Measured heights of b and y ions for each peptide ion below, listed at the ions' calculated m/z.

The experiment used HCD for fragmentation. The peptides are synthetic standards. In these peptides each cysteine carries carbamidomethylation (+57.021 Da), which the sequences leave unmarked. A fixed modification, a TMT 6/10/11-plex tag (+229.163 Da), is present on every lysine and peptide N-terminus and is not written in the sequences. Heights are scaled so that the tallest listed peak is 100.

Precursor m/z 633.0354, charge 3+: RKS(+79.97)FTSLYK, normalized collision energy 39
(372.268 13.0)[b2 2+]  (376.276 100.0)[y1]  (386.271 27.0)[b1]  (539.339 49.0)[y2]  (652.423 20.0)[y3]  (739.455 26.0)[y4]  (840.503 15.0)[y5]  (987.571 11.0)[y6]

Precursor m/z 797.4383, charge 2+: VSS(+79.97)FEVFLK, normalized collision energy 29
(329.239 58.0)[b1]  (376.276 100.0)[y1]  (416.271 38.0)[b2]  (489.360 44.0)[y2]  (583.269 10.0)[b3]  (636.428 77.0)[y3]  (735.497 56.0)[y4]  (859.380 30.0)[b5]
(864.539 15.0)[y5]  (958.448 26.0)[b6]  (1011.608 79.0)[y6]  (1105.517 24.0)[b7]  (1218.601 21.0)[b8]  (1265.638 11.0)[y8]

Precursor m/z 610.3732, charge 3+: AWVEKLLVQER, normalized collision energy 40
(175.119 100.0)[y1]  (301.207 62.0)[b1]  (304.162 8.0)[y2]  (432.220 14.0)[y3]  (487.287 44.0)[b2]  (531.289 20.0)[y4]  (536.831 75.0)[b5 2+]  (557.861 25.0)[y7 2+]
(586.355 28.0)[b3]  (593.373 88.0)[b6 2+]  (622.382 14.0)[y8 2+]  (644.373 23.0)[y5]  (649.915 79.0)[b7 2+]  (671.916 21.0)[y9 2+]  (699.450 37.0)[b8 2+]  (715.398 27.0)[b4]
(757.457 22.0)[y6]  (763.479 19.0)[b9 2+]  (764.956 39.0)[y10 2+]  (828.000 24.0)[b10 2+]  (1072.656 2.0)[b5]  (1114.715 9.0)[y7]  (1243.757 14.0)[y8]  (1298.824 1.0)[b7]
(1342.826 6.0)[y9]

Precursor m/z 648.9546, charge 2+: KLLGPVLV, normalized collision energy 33
(231.170 6.0)[y2]  (427.292 3.0)[y4]  (435.812 16.0)[b4 2+]  (484.339 9.0)[b5 2+]  (533.873 98.0)[b6 2+]  (587.428 4.0)[b1]  (590.415 100.0)[b7 2+]  (597.397 1.0)[y6]
(700.512 4.0)[b2]  (813.596 7.0)[b3]  (870.618 5.0)[b4]  (1066.739 4.0)[b6]

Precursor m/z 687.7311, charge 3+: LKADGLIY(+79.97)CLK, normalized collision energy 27
(343.254 4.0)[b1]  (350.760 3.0)[b2 2+]  (376.276 10.0)[y1]  (386.278 3.0)[b3 2+]  (443.792 100.0)[b4 2+]  (472.302 5.0)[b5 2+]  (489.360 6.0)[y2]  (503.256 4.0)[y5 2+]
(528.845 19.0)[b6 2+]  (585.387 27.0)[b7 2+]  (649.390 8.0)[y3]  (706.901 11.0)[b8 2+]  (786.917 4.0)[b9 2+]  (843.459 5.0)[b10 2+]  (859.969 3.0)[y10 2+]  (892.420 10.0)[y4]
(1005.504 4.0)[y5]  (1175.610 21.0)[y7]